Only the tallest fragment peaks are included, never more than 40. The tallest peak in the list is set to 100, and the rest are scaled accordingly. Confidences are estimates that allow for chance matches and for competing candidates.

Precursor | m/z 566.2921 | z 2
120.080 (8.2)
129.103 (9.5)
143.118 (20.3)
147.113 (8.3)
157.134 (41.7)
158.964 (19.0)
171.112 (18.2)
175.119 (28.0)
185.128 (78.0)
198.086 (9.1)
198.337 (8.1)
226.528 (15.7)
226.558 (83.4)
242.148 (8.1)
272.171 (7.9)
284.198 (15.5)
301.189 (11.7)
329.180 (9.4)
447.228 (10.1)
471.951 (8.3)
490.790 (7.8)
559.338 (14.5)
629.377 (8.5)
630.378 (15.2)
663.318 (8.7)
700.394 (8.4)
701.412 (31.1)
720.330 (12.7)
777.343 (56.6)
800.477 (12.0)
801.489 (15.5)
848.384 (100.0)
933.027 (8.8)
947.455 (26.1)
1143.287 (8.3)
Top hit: ALVAGGSEASNR (firm, 99%)
Modified residues: none | Formula: C45H78N16O18 | Calculated mass: 1130.5680 Da | Error: +1.5 ppm | Explained intensity: 55% | Bonds covered: 7 of 11 | Protein match: Pre-mRNA-splicing factor CEF1 (FOMPIDRAFT_1160973, S8FK14) | Measured neutral mass: 1130.570 Da
Marked peaks:
120.080 (8.2) unknown
129.103 (9.5) unknown
143.118 (20.3) internal VA-28
147.113 (8.3) unknown
157.134 (41.7) a2
158.964 (19.0) unknown
171.112 (18.2) internal VA
175.119 (28.0) y1
185.128 (78.0) b2
198.086 (9.1) unknown
198.337 (8.1) unknown
226.528 (15.7) unknown
226.558 (83.4) unknown
242.148 (8.1) unknown
272.171 (7.9) unknown
284.198 (15.5) b3
301.189 (11.7) unknown
329.180 (9.4) unknown
447.228 (10.1) y4
471.951 (8.3) unknown
490.790 (7.8) unknown
559.338 (14.5) unknown
629.377 (8.5) unknown
630.378 (15.2) unknown
663.318 (8.7) y6
700.394 (8.4) unknown
701.412 (31.1) unknown
720.330 (12.7) y7
777.343 (56.6) y8
800.477 (12.0) unknown
801.489 (15.5) unknown
848.384 (100.0) y9
933.027 (8.8) unknown
947.455 (26.1) y10
1143.287 (8.3) unknown

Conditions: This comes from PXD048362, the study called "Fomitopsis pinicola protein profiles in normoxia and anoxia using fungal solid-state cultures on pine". Species sampled: Fomitopsis pinicola. The peptides result from digestion with trypsin. Instrument: Orbitrap Exploris 480.